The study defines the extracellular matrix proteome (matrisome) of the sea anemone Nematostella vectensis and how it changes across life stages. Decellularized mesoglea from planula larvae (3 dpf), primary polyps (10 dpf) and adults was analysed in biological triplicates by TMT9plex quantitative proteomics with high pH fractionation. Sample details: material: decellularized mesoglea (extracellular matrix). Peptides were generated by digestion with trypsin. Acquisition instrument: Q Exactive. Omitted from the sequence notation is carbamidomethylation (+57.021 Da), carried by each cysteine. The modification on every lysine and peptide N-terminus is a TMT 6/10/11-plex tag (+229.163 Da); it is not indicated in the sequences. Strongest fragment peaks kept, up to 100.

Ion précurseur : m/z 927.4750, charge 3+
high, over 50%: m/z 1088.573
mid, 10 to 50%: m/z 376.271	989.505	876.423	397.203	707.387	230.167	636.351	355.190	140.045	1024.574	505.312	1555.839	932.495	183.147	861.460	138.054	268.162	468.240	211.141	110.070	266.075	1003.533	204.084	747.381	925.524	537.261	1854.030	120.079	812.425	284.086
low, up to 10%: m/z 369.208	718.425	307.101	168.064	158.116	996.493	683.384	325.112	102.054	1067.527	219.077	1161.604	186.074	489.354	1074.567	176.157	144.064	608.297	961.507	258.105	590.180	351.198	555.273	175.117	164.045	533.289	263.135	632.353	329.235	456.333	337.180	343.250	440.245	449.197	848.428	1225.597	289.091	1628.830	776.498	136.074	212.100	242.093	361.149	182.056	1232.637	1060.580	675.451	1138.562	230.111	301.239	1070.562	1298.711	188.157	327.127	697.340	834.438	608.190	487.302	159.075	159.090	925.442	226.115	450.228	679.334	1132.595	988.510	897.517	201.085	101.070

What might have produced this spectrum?
VGM(ox)VDEIVPLGEASAAAM(ox)AAMEK
Posterior probability: 99%

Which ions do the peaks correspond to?
376.271 y1, 505.312 y2, 636.351 y3, 707.387 y4, 996.493 y7, 1067.527 y8, 1138.562 y9, 1225.597 y10, 329.235 b1, 533.289 b3, 632.353 b4, 747.381 b5, 876.423 b6, 989.505 b7, 1088.573 b8, 1298.711 b10, 487.302 y2-H2O, 861.460 y6-CH4SO, 932.495 y7-CH4SO, 1003.533 y8-CH4SO, 1074.567 y9-CH4SO, 1161.604 y10-CH4SO, 1232.637 y11-CH4SO, 1628.830 y15-CH4SO, 683.384 b5-CH4SO, 812.425 b6-CH4SO, 1024.574 b8-CH4SO, 1070.562 b8-H2O, 301.239 a1, 848.428 a6, 961.507 a7, 1060.580 a8, 212.100 ASA-H2O internal, 230.111 ASA internal, 258.105 GEA internal, 268.162 PLG internal, 361.149 AAAM(ox) internal, 397.203 PLGE internal, 468.240 PLGEA internal, 555.273 PLGEAS internal, 102.054 immonium E, 230.167 cleaved tag

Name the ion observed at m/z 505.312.
The m/z 505.312 peak is y2, meaning the last 2 residues (EK), charge 1+.

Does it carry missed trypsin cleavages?
No site was missed.

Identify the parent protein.
Uncharacterized protein (NEMVEDRAFT_v1g114899, A7SE54), residues 169 to 191.

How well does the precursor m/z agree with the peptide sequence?
Calculated m/z: 927.4810; error: -6.5 ppm.